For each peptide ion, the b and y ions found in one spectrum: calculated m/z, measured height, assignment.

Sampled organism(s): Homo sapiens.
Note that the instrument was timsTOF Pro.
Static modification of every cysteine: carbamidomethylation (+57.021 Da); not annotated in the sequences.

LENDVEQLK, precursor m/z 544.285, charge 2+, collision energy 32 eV
243.1339	85	b2
357.1768	73	b3
472.2038	78	b4
517.2980	73	y4
616.3665	69	y5
731.3934	87	y6
828.3734	59	b7
845.4363	96	y7
974.4789	100	y8

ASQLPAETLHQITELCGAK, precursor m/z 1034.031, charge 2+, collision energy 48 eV
287.1350	48	b3
400.2191	65	b4
435.2020	62	y4
891.4604	100	y8
1048.5422	37	b10
1156.5779	58	y10

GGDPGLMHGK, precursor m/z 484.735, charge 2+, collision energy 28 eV
472.2337	78	y4
497.2354	51	b6
585.3177	55	y5
642.3392	66	y6
739.3920	100	y7
854.4189	23	y8